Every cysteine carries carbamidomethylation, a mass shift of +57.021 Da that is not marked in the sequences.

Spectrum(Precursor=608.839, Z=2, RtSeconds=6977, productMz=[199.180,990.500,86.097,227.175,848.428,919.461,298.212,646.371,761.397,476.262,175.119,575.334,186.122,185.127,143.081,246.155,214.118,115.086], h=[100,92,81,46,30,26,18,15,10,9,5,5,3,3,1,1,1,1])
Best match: LIAASDAVMVAR
Confidence: confident, 99%
Next best: n/a
Share of listed intensity explained: 99%
Bond coverage: 9 of 11
Protein's organism: Pseudomonas putida
Neutral mass: 1215.663 Da
Residues whose order the peaks leave open: M9-V10
Assigned peaks:
86.10  Imm-L/I
115.09  AA-CO internal
143.08  AA internal
175.12  y1
185.13  IA internal
199.18  a2
227.18  b2
246.16  y2
298.21  b3
476.26  y4
575.33  y5
646.37  y6
761.40  y7
848.43  y8
919.46  y9
990.50  y10

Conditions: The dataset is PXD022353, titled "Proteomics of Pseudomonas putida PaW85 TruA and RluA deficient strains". Biological source: Pseudomonas putida KT2440. Digest: trypsin. Source instrument: LTQ Orbitrap XL.